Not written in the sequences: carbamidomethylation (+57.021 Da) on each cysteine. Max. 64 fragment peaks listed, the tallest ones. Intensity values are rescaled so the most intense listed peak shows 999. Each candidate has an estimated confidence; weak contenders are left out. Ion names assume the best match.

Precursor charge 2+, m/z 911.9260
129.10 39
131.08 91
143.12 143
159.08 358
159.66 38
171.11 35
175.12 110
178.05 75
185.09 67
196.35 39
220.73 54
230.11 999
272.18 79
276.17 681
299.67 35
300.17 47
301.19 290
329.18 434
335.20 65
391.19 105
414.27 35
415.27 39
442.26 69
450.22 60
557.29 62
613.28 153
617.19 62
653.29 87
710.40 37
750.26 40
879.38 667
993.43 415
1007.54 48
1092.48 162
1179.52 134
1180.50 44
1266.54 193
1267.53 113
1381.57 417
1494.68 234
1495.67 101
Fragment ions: y1 +R at 175.12, y2 +T at 276.17, y3 +D at 391.19, y5 +FD at 653.29, y7 +PE at 879.38, y8 +N at 993.43, y9 +V at 1092.48, y10 +S at 1179.52, y11 +S at 1266.54, y12 +D at 1381.57, y13 +L at 1494.68, b2 +SA at 159.08, b3 +A at 230.11, b4 +V at 329.18, b5 +L at 442.26, b6 +D at 557.29, a2 at 131.08, a4 at 301.19, a5 at 414.27, int AV-CO at 143.12, int AV at 171.11
Ranked matches:
- SAAVLDSSVNPEFDDTR | 0.99
Elemental formula: C76H119N21O31 | Explained intensity: 82% | Cleavages seen: 13 of 16

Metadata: The digest was prepared with trypsin. The experiment used Orbitrap Fusion as its mass spectrometer. Fragments with a clear isotope pattern were recalculated as singly charged ions.